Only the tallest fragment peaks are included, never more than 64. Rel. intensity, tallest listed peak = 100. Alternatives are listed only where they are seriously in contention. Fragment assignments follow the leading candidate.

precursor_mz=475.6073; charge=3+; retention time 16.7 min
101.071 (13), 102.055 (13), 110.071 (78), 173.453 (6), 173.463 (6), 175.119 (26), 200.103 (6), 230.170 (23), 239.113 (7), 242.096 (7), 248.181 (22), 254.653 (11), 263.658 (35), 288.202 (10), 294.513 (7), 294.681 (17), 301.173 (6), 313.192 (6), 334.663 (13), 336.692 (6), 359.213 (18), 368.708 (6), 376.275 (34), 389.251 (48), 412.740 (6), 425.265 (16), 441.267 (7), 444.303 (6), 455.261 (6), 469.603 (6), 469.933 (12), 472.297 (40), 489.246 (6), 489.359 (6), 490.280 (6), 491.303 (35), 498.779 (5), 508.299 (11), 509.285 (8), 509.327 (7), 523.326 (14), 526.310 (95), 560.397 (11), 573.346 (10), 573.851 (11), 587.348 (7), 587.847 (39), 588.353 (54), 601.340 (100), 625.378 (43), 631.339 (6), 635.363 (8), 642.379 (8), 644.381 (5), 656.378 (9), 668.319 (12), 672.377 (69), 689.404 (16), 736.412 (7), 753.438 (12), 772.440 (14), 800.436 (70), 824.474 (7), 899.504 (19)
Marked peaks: 175.12 y1 | 288.20 y2 | 389.25 y3 | 526.31 y4 | 263.66 y4^2+ | 625.38 y5 | 313.19 y5^2+ | 753.44 y6 | 824.47 y7 | 412.74 y7^2+ | 359.21 b1 | 472.30 b2 | 601.34 b3 | 672.38 b4 | 800.44 b5 | 899.50 b6 | 508.30 y4-18 | 509.29 y4-17 | 254.65 y4-18^2+ | 736.41 y6-17 | 368.71 y6-17^2+ | 444.30 a2 | 573.35 a3 | 644.38 a4 | 772.44 a5 | 469.60 prec-18^3+ | 469.93 prec-17^3+ | 200.10 internal AQ | 239.11 internal HT | 101.07 immonium Q | 102.06 immonium E | 110.07 immonium H | 230.17 intact tag
Top candidate: (+229.16)-ELEAQVHTIR
Confidence: very strong, 99%
Alternatives: n/a
Formula: C59[13C]4H106N17[15N]O19
Mass error: +1.0 ppm
Backbone bonds with an ion: 9 of 9

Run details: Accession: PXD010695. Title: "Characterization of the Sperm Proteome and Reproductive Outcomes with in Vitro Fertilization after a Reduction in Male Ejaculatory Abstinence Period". Organism: Homo sapiens. The sample: material: sperm from semen; clinical group: normal. The protein sample was treated with trypsin for digestion. Which instrument and fragmentation? Orbitrap Fusion and HCD.